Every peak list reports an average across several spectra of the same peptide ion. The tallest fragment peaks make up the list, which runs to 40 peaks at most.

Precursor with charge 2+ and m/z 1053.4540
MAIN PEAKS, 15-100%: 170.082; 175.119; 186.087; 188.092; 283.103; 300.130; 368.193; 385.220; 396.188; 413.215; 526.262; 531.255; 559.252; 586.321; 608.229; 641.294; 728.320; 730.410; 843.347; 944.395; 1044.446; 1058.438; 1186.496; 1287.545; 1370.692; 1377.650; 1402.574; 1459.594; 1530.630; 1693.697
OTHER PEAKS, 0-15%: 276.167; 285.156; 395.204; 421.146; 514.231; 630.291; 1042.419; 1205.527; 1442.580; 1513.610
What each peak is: y14 1530.630, y13 1459.594, y6 728.320, b3-NH3 283.103, b4-NH3 396.188, b3 300.130, y15 1693.697, y4 526.262, y11 1287.545, p-H2O²⁺ 1044.446, y7 843.347, b5-NH3 559.252, y9 1058.438, y1 175.119, y8 944.395, b2 186.087, b4 413.215, y12 1402.574, y10 1186.496, y5 641.294, a4 385.220, b6-NH3 630.291, b4-H2O 395.204, y2 276.167, internal GNL 285.156, y14-NH3 1513.610
Peptide call: QGNLYAGDTQNTN(deam)SDSYTR, firm, 99%
Modified residues: deamidation on N13
Elemental formula: C85H128N26O37
Bonds covered: 16 of 18
Protein match: Ferrienterobactin receptor (fepA, P05825)
Protein positions: 278-296
Species: Escherichia coli
Stretches of unproven order: Q1-G2, S16-Y17

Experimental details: The sample originates from Escherichia coli. Ion dissociation was performed by HCD.